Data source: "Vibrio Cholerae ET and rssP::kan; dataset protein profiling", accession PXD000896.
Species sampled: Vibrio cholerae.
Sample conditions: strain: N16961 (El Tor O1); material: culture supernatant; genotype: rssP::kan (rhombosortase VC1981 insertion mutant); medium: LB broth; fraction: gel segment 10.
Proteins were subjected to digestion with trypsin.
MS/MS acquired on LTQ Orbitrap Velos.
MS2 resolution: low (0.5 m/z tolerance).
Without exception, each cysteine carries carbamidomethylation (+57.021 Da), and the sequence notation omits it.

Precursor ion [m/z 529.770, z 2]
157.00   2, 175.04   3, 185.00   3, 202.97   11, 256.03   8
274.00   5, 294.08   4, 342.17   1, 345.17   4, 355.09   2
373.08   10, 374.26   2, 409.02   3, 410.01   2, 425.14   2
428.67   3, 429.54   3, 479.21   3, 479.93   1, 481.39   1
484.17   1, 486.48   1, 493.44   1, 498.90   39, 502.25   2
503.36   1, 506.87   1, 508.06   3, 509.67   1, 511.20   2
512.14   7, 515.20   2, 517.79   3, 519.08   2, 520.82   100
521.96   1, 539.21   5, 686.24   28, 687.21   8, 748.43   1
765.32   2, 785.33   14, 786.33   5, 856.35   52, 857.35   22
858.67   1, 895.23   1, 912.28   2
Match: TTAVFNMFK (confidence 99%)
Modifications: none | Matched intensity: 77% | Cleavages seen: 7 of 8 | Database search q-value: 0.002 | Residues whose order the peaks leave open: F8-K9
Peak labels: 175.04 -> a(2) | 185.00 -> b(2)-H2O | 202.97 -> b(2) | 256.03 -> b(3)-H2O | 274.00 -> b(3) | 294.08 -> y(2) | 345.17 -> a(4) | 355.09 -> b(4)-H2O | 373.08 -> b(4) | 374.26 -> b(4) iso1 | 425.14 -> y(3) | 428.67 -> y(7)++ | 479.21 -> y(8)++ | 520.82 -> precursor-H2O++ | 539.21 -> y(4) | 686.24 -> y(5) | 687.21 -> y(5) iso1 | 785.33 -> y(6) | 786.33 -> y(6) iso1 | 856.35 -> y(7) | 857.35 -> y(7) iso1